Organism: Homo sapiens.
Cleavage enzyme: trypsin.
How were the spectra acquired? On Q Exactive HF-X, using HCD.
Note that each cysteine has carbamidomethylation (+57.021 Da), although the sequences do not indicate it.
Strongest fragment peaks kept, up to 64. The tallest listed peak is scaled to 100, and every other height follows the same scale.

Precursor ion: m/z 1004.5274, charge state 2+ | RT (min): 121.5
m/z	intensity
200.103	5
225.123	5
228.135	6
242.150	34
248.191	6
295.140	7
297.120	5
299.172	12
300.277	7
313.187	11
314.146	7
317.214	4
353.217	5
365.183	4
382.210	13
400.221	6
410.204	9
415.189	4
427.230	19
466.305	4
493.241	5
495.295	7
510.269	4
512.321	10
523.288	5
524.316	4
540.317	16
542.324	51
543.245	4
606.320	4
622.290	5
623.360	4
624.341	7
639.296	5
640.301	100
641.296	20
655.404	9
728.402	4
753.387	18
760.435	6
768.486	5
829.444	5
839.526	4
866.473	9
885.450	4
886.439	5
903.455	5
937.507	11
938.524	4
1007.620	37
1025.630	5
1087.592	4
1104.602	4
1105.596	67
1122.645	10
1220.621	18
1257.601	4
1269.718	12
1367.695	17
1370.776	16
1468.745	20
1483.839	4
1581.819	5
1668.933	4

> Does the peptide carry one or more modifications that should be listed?
Yes, modified as follows: phosphorylation on S17 and a SILAC label on K19.

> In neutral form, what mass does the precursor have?
(m/z − 1.00728) × 2 = 2007.040 Da.

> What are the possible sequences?
LQANLTFDPAALLPGAS[Phospho]PK[Label:2H(4)], 99%

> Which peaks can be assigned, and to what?
640.30 -> y6, 1105.60 -> y11, 542.32 -> y6-H3PO4, 1007.62 -> y11-H3PO4, 242.15 -> b2, 1468.75 -> y14, 427.23 -> b4, 753.39 -> y7, 1220.62 -> y12, 1367.70 -> y13, 1370.78 -> y14-H3PO4, 540.32 -> b5, 299.17 -> int ANL, 1269.72 -> y13-H3PO4, 937.51 -> y9, 313.19 -> b3, 1122.65 -> y12-H3PO4, 512.32 -> a5, 655.40 -> y7-H3PO4, 866.47 -> y8, 410.20 -> b4-NH3, 314.15 -> int QAN, 624.34 -> b6-NH3, 228.14 -> int NL, 248.19 -> y2, 400.22 -> int ANLT, 225.12 -> b2-NH3, 622.29 -> y6-H2O, 886.44 -> b8-NH3, 903.46 -> b8, 200.10 -> int QA, 1581.82 -> y15, 768.49 -> y8-H3PO4, 353.22 -> int PAAL, 523.29 -> b5-NH3, 623.36 -> b6-H2O, 839.53 -> y9-H3PO4, 1668.93 -> y17-H3PO4, 317.21 -> y3-H3PO4, 466.31 -> int PAALL, 885.45 -> b8-H2O, 1483.84 -> y15-H3PO4, 543.25 -> y5, 1087.59 -> y11-H2O, 415.19 -> y3

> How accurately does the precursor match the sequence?
From the calculated m/z, 1004.5263, an error of +1.1 ppm follows.

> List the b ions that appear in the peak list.
b2, b3, b4, b5 and b8.

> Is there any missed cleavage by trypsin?
Zero missed sites.

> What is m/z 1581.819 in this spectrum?
m/z 1581.819 is due to y15, that is, the last 15 residues (LTFDPAALLPGASPK), charge 1+.